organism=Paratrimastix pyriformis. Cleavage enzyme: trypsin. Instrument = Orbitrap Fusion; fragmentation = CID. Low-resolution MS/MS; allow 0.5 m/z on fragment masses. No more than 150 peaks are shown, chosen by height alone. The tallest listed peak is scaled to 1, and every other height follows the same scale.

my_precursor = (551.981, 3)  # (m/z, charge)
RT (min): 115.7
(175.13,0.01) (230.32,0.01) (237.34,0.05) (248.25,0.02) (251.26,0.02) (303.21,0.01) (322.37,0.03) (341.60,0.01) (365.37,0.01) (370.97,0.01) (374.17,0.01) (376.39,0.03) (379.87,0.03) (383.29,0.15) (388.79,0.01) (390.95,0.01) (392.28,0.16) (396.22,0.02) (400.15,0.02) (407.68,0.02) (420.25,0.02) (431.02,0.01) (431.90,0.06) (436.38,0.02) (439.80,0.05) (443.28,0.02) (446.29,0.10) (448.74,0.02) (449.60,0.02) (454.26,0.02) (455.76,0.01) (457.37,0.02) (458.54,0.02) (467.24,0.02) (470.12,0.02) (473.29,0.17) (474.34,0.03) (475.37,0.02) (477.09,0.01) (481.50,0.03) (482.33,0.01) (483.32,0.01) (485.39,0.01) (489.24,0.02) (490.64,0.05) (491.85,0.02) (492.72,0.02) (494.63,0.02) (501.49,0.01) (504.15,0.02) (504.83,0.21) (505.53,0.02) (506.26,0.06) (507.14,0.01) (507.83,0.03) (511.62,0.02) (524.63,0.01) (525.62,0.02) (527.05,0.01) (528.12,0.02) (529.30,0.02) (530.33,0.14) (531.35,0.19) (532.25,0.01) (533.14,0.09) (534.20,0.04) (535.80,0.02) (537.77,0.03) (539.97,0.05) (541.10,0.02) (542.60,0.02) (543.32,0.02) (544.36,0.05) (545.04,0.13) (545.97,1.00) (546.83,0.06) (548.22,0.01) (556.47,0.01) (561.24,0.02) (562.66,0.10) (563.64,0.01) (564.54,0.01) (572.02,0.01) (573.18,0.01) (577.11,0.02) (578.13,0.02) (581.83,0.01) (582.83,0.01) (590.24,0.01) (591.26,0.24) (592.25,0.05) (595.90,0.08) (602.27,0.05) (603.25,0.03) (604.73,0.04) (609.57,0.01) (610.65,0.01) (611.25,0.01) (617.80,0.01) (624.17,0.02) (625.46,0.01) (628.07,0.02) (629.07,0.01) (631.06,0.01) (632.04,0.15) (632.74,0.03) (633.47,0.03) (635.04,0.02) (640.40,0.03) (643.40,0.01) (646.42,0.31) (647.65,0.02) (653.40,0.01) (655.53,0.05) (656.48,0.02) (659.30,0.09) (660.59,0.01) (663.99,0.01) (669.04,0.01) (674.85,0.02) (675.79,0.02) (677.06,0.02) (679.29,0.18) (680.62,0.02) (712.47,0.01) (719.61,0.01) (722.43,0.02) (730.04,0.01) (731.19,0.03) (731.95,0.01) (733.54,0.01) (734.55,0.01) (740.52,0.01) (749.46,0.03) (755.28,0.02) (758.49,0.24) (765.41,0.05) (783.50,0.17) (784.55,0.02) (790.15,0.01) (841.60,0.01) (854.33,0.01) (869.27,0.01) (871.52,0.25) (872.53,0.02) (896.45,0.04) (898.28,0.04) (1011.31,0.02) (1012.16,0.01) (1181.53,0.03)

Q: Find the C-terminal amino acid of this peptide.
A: Arginine, written R.

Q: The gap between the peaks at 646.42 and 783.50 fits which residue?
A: Gap of 137.08 observed, consistent with residue mass 137.06 for histidine (H).

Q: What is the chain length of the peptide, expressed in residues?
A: Its length is 12 residues.

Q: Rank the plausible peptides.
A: [TMT6plex]-WDQVLHTVGTLR
Probability: 0.99

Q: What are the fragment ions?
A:
383.29	y7-H2O++
392.28	y7++
446.29	y4
504.83	b6++
531.35	b2
532.25	b2 isotope
545.97	parent-H2O+++
562.66	y10++
595.90	b8-H2O++
633.47	b9++
646.42	y6
659.30	b3
758.49	b4
783.50	y7
784.55	y7 isotope
871.52	b5
872.53	b5 isotope

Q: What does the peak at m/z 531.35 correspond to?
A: The ion b2 gives the peak at m/z 531.35; it corresponds to the first 2 residues (WD), charge 1+.